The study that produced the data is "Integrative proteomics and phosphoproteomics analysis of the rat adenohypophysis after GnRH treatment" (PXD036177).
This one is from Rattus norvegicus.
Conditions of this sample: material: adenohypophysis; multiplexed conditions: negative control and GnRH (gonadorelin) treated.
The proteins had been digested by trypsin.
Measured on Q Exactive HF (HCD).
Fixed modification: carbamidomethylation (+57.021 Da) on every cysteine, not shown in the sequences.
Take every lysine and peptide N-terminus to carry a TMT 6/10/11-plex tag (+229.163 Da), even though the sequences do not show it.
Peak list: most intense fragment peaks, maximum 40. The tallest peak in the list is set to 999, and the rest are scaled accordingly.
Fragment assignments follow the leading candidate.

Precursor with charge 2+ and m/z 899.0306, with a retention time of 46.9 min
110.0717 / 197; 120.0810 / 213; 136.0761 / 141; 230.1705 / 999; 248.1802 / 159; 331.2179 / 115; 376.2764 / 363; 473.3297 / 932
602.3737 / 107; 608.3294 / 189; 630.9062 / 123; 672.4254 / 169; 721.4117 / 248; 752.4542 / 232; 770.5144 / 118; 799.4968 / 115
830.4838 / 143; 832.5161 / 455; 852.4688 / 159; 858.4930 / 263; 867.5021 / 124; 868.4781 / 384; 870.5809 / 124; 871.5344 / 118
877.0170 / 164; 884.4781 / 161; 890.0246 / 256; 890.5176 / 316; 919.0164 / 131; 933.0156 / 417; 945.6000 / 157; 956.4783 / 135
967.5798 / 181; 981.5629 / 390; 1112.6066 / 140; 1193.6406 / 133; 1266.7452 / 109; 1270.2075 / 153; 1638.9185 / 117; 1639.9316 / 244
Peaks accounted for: y1 +K 376.2764 | y6 945.6000 | y9 +AID(na) 1266.7452 | b1 +T 331.2179 | b4 +SIA 602.3737 | b6 +ID(na) 852.4688 | precursor-H2O 2+ 890.0246 | precursor-NH3 2+ 890.5176 | cleaved tag 230.1705
Peptide matches:
- TSIAIDTIINQK plus a sodium ion in place of a proton (+21.982 Da), site not determined, 0.40